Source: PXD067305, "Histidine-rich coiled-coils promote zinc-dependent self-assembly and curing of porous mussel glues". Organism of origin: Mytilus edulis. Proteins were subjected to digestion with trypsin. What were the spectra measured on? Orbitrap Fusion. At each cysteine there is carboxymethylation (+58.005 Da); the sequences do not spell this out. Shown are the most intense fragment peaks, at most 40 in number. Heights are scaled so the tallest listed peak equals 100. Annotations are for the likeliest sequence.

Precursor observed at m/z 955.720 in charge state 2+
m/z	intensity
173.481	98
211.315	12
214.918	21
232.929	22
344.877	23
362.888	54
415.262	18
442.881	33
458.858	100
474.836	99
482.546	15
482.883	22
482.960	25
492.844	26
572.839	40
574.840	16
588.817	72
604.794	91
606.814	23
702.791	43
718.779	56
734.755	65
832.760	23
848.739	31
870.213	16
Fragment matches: none
Candidates, best first: none found
Measured neutral mass: 1909.425 Da